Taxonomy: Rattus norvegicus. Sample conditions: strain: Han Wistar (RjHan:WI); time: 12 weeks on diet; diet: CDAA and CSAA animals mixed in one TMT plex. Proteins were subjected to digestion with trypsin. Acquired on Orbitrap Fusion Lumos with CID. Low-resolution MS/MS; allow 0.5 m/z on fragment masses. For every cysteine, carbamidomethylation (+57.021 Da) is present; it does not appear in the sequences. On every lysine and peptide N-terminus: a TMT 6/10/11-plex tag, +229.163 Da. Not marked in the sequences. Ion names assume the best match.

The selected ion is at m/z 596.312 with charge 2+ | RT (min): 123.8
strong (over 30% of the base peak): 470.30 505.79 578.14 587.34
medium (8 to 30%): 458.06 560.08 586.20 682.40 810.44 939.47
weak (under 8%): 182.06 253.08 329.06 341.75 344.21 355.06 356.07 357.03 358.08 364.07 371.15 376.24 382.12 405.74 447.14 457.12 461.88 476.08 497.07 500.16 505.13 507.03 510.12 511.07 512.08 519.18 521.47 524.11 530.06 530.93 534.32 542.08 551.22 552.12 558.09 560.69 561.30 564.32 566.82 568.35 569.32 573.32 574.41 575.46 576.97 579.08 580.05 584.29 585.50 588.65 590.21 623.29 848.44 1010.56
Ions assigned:
- 470.30: a3
- 587.34: precursor-H2O++
- 682.40: b5
- 939.47: b7
- 810.44: b6
- 510.12: y4
- 1010.56: b8
- 253.08: y2
- 569.32: b4
- 848.44: y8
- 382.12: y3
- 182.06: y1
- 344.21: b1
- 364.07: y3-H2O
- 511.07: y4 isotope
Candidate sequences: {"NGPALQEAY": 0.99}
Modified residues: only the fixed ones; Calculated monoisotopic mass: 1190.6134 Da; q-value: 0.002; Species: Rattus norvegicus; Neutral mass: 1190.609 Da; Specificity: one end was not made by the enzyme